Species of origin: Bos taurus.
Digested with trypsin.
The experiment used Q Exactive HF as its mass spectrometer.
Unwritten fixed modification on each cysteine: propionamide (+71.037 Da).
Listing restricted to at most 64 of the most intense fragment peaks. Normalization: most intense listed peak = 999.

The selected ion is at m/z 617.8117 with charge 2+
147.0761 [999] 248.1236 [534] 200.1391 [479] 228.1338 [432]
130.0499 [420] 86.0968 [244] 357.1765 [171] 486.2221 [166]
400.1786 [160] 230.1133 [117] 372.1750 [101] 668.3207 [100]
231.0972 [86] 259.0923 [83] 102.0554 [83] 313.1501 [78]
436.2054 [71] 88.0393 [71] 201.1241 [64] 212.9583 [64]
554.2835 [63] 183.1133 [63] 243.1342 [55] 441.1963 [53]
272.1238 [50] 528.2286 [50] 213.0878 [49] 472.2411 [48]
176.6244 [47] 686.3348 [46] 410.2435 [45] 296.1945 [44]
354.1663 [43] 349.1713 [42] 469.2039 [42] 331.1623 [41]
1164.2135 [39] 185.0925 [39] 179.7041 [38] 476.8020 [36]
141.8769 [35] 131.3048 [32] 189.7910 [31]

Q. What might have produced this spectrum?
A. NLEELSLSTTQ
Match probability: 99%

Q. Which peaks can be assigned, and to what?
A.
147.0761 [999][y1] 248.1236 [534][y2] 200.1391 [479][a2] 228.1338 [432][b2]
130.0499 [420][y1-NH3] 86.0968 [244][immonium L/I] 357.1765 [171][b3] 486.2221 [166][b4]
400.1786 [160][unassigned] 230.1133 [117][y2-H2O] 372.1750 [101][internal-LEE] 668.3207 [100][b6-H2O]
231.0972 [86][y2-NH3] 259.0923 [83][internal-EE] 102.0554 [83][immonium E] 313.1501 [78][unassigned]
436.2054 [71][y4] 88.0393 [71][unassigned] 201.1241 [64][internal-LS] 212.9583 [64][unassigned]
554.2835 [63][unassigned] 183.1133 [63][internal-LS-H2O] 243.1342 [55][internal-LE] 441.1963 [53][unassigned]
272.1238 [50][unassigned] 528.2286 [50][unassigned] 213.0878 [49][unassigned] 472.2411 [48][unassigned]
176.6244 [47][unassigned] 686.3348 [46][b6] 410.2435 [45][unassigned] 296.1945 [44][unassigned]
354.1663 [43][internal-LEE-H2O] 349.1713 [42][y3] 469.2039 [42][unassigned] 331.1623 [41][y3-H2O]
1164.2135 [39][unassigned] 185.0925 [39][unassigned] 179.7041 [38][unassigned] 476.8020 [36][unassigned]
141.8769 [35][unassigned] 131.3048 [32][unassigned] 189.7910 [31][unassigned]

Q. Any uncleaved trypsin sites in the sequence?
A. Missed cleavages: none.

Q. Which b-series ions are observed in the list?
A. b2, b3, b4 and b6.

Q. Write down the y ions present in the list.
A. y1, y2, y3 and y4.